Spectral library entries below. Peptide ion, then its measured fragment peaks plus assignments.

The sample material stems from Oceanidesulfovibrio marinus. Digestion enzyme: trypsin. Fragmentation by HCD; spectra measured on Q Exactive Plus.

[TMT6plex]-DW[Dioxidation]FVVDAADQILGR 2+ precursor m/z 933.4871
586.367 = 999 <y5+>; 843.468 = 759 <y8+>; 1023.498 = 549 <b6+>
362.223 = 533; 230.170 = 494 <intact tag>; 1280.598 = 367 <b9+>
809.402 = 366 <b4+>; 345.196 = 333 <b1+>; 175.119 = 304 <y1+>
891.444 = 275; 473.328 = 255; 376.275 = 249
710.334 = 237 <b3+>; 908.471 = 234 <b5+>; 1707.831 = 182
1505.741 = 168; 1057.562 = 168 <y10+>; 958.494 = 167 <y9+>
563.266 = 162 <b2+>; 1711.841 = 158; 103.773 = 156
103.718 = 150; 1504.742 = 149; 924.481 = 143 <prec-H2O++>
862.440 = 142; 547.771 = 138; 834.418 = 134
682.339 = 133 <a3+>; 110.072 = 126; 1156.630 = 123 <y11+>
103.722 = 118; 248.180 = 117; 103.778 = 116
569.339 = 111 <y5-NH3+>; 232.140 = 107 <y2+>; 1094.534 = 103 <b7+>
568.355 = 103; 512.251 = 92; 781.406 = 92 <a4+>
345.223 = 87 <y3+>; 328.198 = 87 <y3-NH3+>; 1521.750 = 87 <b11+>
591.334 = 80; 535.269 = 79 <a2+>; 1303.697 = 77 <y12+>
158.092 = 75 <y1-NH3+>; 1408.662 = 72 <b10+>; 136.076 = 68
120.081 = 64 <immonium F>; 227.102 = 64; 103.829 = 61
215.113 = 61 <y2-NH3+>; 1165.574 = 60 <b8+>; 583.791 = 60
770.539 = 59; 919.487 = 58; 101.071 = 58 <immonium Q>
441.232 = 55; 244.092 = 55 <internal-DQ>; 583.288 = 54
187.072 = 53 <internal-DA>; 968.597 = 52; 373.134 = 52 <internal-DAAD>
183.149 = 51
How sure: probable, 90%

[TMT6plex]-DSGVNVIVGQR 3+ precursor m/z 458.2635
702.361 = 999 <b5+>; 199.107 = 904; 572.351 = 629 <y5+>
489.250 = 611 <b3+>; 603.402 = 565; 360.198 = 547 <y3+>
490.318 = 528; 588.318 = 396 <b4+>; 171.113 = 347
801.429 = 300 <b6+>; 175.119 = 294 <y1+>; 376.275 = 246
312.191 = 224; 716.485 = 176; 230.170 = 169 <intact tag>
185.165 = 133 <internal-VI-CO>; 186.123 = 125 <internal-VN-CO>; 436.257 = 123
473.328 = 122; 248.180 = 117; 213.087 = 116
560.323 = 110 <a4+>; 110.071 = 103; 155.081 = 101
345.196 = 96 <b1+>; 671.420 = 83 <y6+>; 620.291 = 83
343.171 = 80 <y3-NH3+>; 773.433 = 76 <a6+>; 442.239 = 76 <y4-NH3+>
326.145 = 74; 214.118 = 74 <internal-VN>; 284.196 = 73
237.167 = 71; 674.365 = 68 <a5+>; 213.159 = 68 <internal-VI>
294.662 = 68; 183.149 = 68; 378.708 = 67
199.180 = 66; 158.092 = 63 <y1-NH3+>; 186.087 = 59 <internal-GQ>
268.165 = 59; 136.075 = 55; 473.292 = 55
472.795 = 53; 700.419 = 53; 525.313 = 51
351.684 = 51; 169.097 = 50; 435.249 = 49
182.081 = 48; 286.151 = 46 <y2-NH3+>; 325.161 = 45
785.467 = 45 <y7+>; 701.359 = 43; 141.102 = 42
401.218 = 41; 454.276 = 40; 491.252 = 39
280.165 = 39; 914.512 = 38 <b7+>; 467.223 = 38
586.375 = 37
How sure: confident, 99%

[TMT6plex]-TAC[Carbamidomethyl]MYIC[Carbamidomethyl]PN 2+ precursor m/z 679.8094
230.113 = 999 <y2+>; 856.389 = 384 <b5+>; 230.170 = 277 <intact tag>
693.325 = 244 <b4+>; 136.076 = 231 <immonium Y>; 969.473 = 174 <b6+>
133.043 = 161 <immonium C(cam)>; 390.143 = 160 <y3+>; 120.081 = 153
651.423 = 152; 213.087 = 137 <y2-NH3+>; 376.275 = 133
632.308 = 122; 248.180 = 119; 562.285 = 110 <b3+>
664.382 = 91; 133.061 = 89 <y1+>; 226.118 = 84
287.191 = 80; 828.393 = 80 <a5+>; 1129.503 = 77 <b7+>
175.119 = 77; 594.670 = 66; 1101.508 = 66 <a7+>
110.072 = 58; 115.087 = 55; 664.634 = 55
780.378 = 53; 372.133 = 52 <y3-H2O+>; 331.217 = 46 <b1+>
941.478 = 46 <a6+>; 504.333 = 45; 232.140 = 44
595.003 = 43; 647.337 = 40; 402.254 = 39 <b2+>
881.427 = 39; 657.922 = 38; 373.116 = 38 <y3-NH3+>
104.053 = 37 <immonium M>; 365.238 = 36; 779.375 = 35
716.486 = 35; 665.325 = 35; 929.452 = 34
1155.570 = 34; 647.016 = 33; 1038.496 = 33
258.090 = 32 <internal-C[Carbamidomethyl]P>; 241.064 = 32; 1154.565 = 32
671.347 = 32; 514.315 = 30; 801.394 = 27
345.223 = 27; 231.098 = 26; 343.254 = 24
446.244 = 24; 880.424 = 24; 456.799 = 23
212.103 = 23 <y2-H2O+>; 198.123 = 23; 101.071 = 22
658.022 = 22
How sure: confident, 99%

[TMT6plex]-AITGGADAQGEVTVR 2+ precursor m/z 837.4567
301.206 = 999 <b1+>; 815.444 = 998 <b7+>; 414.290 = 800 <b2+>
859.461 = 786 <y8+>; 175.119 = 612 <y1+>; 230.170 = 552 <intact tag>
1260.616 = 461 <y13+>; 627.238 = 400; 515.338 = 332 <b3+>
474.302 = 312 <y4+>; 1516.775 = 297; 273.212 = 269 <a1+>
828.450 = 260 <prec-H2O++>; 1159.568 = 239 <y12+>; 1373.701 = 226 <y14+>
386.295 = 219 <a2+>; 1515.774 = 184; 1200.605 = 161 <b11+>
536.284 = 147; 572.359 = 144 <b4+>; 1014.540 = 119 <b9+>
886.481 = 112 <b8+>; 700.418 = 111 <b6+>; 209.357 = 101
443.744 = 100; 358.207 = 90 <y3-NH3+>; 209.482 = 89
209.369 = 88; 629.381 = 88 <b5+>; 375.234 = 85 <y3+>
1444.738 = 84; 209.495 = 75; 201.123 = 75 <internal-VT>
1299.672 = 74 <b12+>; 660.366 = 72 <y6+>; 1102.547 = 72 <y11+>
974.487 = 70 <y9+>; 257.160 = 69 <y2-NH3+>; 274.187 = 57 <y2+>
471.311 = 47; 1499.772 = 47; 176.159 = 46
158.092 = 45 <y1-NH3+>; 1045.526 = 44 <y10+>; 315.129 = 43 <internal-DAQ>
788.426 = 41 <y7+>; 173.128 = 41 <internal-VT-CO>; 188.159 = 39
1071.563 = 36 <b10+>; 209.607 = 36; 600.806 = 36
369.177 = 35; 1400.724 = 34 <b13+>; 187.071 = 34 <internal-AD>
157.108 = 34 <y1-H2O+>; 457.274 = 32 <y4-NH3+>; 408.225 = 31
209.620 = 31; 173.149 = 31; 701.361 = 30
487.343 = 29 <a3+>; 700.862 = 28; 672.423 = 27 <a6+>
507.773 = 26
How sure: confident, 99%

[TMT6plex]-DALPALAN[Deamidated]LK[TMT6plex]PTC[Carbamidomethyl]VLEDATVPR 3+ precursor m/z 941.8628
914.515 = 999 <y14++>; 529.318 = 560 <b3+>; 996.556 = 487 <b8+>
543.325 = 449 <y5+>; 770.487 = 407; 733.953 = 372 <b10++>
376.275 = 319; 230.170 = 307 <intact tag>; 1148.132 = 255 <y19++>
527.282 = 248; 104.723 = 236; 175.119 = 236 <y1+>
272.172 = 224 <y2+>; 1357.677 = 219 <y12+>; 829.435 = 215
764.356 = 205; 416.233 = 204 <b2+>; 1141.128 = 180 <b17++>
104.728 = 146; 602.790 = 146; 104.686 = 145
501.322 = 143 <a3+>; 972.028 = 143 <y15++>; 857.969 = 130 <y13++>
891.463 = 123; 120.081 = 120; 345.195 = 117 <b1+>
136.075 = 115; 988.494 = 114; 1262.600 = 114
1149.516 = 113; 248.180 = 112; 491.781 = 107
400.726 = 106; 326.170 = 101; 255.145 = 96 <y2-NH3+>
697.409 = 95 <b5+>; 881.531 = 95 <b7+>; 104.690 = 94
457.268 = 94; 800.443 = 93; 684.345 = 90
110.072 = 90; 735.372 = 89; 104.649 = 85
913.525 = 80; 925.505 = 80; 216.097 = 79
810.493 = 79 <b6+>; 691.386 = 77; 213.159 = 74 <internal-VL>
615.362 = 74; 935.858 = 73 <prec-H2O+++>; 235.625 = 72
1071.590 = 71; 473.329 = 70; 1204.557 = 68
712.435 = 68; 169.133 = 67 <internal-VP-CO>; 700.391 = 64
1000.563 = 64; 924.512 = 63; 1093.552 = 62
197.128 = 62 <internal-VP>
How sure: confident, 99%

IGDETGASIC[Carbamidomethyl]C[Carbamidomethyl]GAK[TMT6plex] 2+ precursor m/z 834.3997
824.395 = 999 <y5+>; 1024.511 = 636 <y7+>; 376.275 = 384 <y1+>
1152.569 = 379 <y9+>; 664.364 = 365 <y4+>; 504.334 = 355 <y3+>
937.479 = 335 <y6+>; 286.139 = 185 <b3+>; 1095.547 = 156 <y8+>
1253.618 = 132 <y10+>; 447.312 = 111 <y2+>; 713.309 = 98 <b8-H2O+>
385.134 = 97; 415.181 = 95 <b4+>; 302.098 = 93 <internal-GDE>
245.077 = 87 <internal-DE>; 230.170 = 87 <intact tag>; 403.145 = 83 <internal-GDET>
513.193 = 79; 531.204 = 75; 341.145 = 68
355.069 = 66; 807.370 = 65 <y5-NH3+>; 498.218 = 65 <b5-H2O+>
173.055 = 61 <internal-GD>; 412.701 = 56; 384.151 = 55
231.097 = 54 <internal-ET>; 644.288 = 53 <b7+>; 626.280 = 51 <b7-H2O+>
387.186 = 50 <a4+>; 346.123 = 49 <internal-DET>; 516.229 = 47 <b5+>
731.320 = 43 <b8+>; 230.113 = 42 <internal-TGA>; 352.149 = 41
695.301 = 40; 823.393 = 39; 460.167 = 38
470.223 = 37; 299.134 = 37; 737.346 = 37
357.067 = 36; 213.087 = 36 <internal-ET-H2O>; 801.945 = 36
299.061 = 36; 442.156 = 35; 600.225 = 34
624.261 = 34; 171.112 = 32 <b2+>; 397.171 = 32 <b4-H2O+>
328.112 = 30 <internal-DET-H2O>; 412.219 = 28; 497.236 = 28
110.072 = 28; 471.207 = 27; 237.123 = 27
313.150 = 26; 367.124 = 26; 359.155 = 26 <internal-ETGA>
802.432 = 26; 428.177 = 26; 311.171 = 25
426.198 = 25
How sure: confident, 99%